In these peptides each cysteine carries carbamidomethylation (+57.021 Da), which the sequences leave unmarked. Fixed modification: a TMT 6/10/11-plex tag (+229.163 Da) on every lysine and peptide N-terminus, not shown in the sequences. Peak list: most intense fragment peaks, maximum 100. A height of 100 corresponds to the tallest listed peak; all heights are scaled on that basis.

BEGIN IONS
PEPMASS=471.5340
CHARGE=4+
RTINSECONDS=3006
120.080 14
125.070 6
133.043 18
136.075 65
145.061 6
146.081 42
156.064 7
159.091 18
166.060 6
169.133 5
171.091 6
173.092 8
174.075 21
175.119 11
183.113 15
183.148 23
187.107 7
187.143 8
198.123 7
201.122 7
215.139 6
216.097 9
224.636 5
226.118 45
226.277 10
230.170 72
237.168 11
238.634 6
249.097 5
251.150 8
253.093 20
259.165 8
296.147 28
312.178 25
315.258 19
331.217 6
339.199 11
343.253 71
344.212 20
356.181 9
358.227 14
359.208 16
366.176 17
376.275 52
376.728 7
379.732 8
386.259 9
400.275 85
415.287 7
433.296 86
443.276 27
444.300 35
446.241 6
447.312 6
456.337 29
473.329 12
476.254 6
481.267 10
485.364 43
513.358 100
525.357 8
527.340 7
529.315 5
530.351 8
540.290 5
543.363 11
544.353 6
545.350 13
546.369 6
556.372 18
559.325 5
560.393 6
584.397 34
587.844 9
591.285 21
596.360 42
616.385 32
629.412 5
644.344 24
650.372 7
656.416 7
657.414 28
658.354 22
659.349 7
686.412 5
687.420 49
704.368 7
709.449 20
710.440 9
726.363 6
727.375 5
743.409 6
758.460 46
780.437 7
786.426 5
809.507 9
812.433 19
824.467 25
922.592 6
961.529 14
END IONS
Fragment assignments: 376.275 [y1 +K] | 433.296 [y2 +G] | 596.360 [y3 +Y] | 709.449 [y4 +L] | 824.467 [y5 +D] | 961.529 [y6 +H] | 481.267 [y6++] | 650.372 [y9++ +PQI] | 343.253 [b1 +L] | 400.275 [b2 +G] | 513.358 [b3 +L] | 584.397 [b4 +A] | 809.507 [b6 +PQ] | 922.592 [b7 +I] | 587.844 [b9++ +HD] | 415.287 [y2-H2O] | 315.258 [a1] | 485.364 [a3] | 339.199 [PQI internal] | 366.176 [IHD internal] | 591.285 [PQIHD internal] | 704.368 [PQIHDL internal] | 136.075 [immonium Y] | 230.170 [whole tag]
Candidate peptides:
1. LGLAPQIHDLYGK (confidence 99%)
Bond coverage: 11 of 12; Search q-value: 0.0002; Residues whose order the peaks leave open: P5-Q6

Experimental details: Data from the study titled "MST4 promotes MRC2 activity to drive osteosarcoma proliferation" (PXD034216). Sampled organism(s): Homo sapiens. Sample details: strain: SaOS-2; material: osteosarcoma cells; tmt mix: MST4 overexpression and empty vector control, three replicates each. Digestion: trypsin. Instrument and fragmentation method: Orbitrap Fusion, HCD.